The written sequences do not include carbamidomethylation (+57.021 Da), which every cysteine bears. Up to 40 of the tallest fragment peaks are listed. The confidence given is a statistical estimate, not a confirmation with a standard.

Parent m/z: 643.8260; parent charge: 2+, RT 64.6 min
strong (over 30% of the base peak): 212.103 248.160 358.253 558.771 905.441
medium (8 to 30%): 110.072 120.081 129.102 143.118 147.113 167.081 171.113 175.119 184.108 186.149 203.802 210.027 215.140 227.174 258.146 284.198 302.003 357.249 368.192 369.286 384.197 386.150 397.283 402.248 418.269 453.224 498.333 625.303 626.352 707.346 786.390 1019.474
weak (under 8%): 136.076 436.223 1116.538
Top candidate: VAPNPTGVDSAMK
Match probability: 0.99
Close rivals: none
PTMs: none; Precursor error: +3.0 ppm; Backbone bonds with an ion: 6 of 12; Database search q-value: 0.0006; Source protein: Epidermal growth factor-like protein 7 (EGFL7, Q9UHF1); Location: 185-197; Order not shown by the fragments: V1-A2, P5-T6, G7-D9, S10-M12
Labelled peaks: 129.102 = y1-H2O, 143.118 = a2, 147.113 = y1, 171.113 = b2, 258.146 = internal TGV, 436.223 = y4, 453.224 = y9(2+), 558.771 = y11(2+), 707.346 = y7, 905.441 = y9, 1019.474 = y10, 1116.538 = y11

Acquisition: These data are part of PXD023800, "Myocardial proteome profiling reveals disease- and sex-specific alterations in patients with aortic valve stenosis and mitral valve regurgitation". Organism of origin: Homo sapiens. Conditions of this sample: run type: pooled QC; method: Q Exactive HF-X, label-free data-dependent acquisition, unfractionated. Digested with trypsin. Fragmentation was carried out by HCD.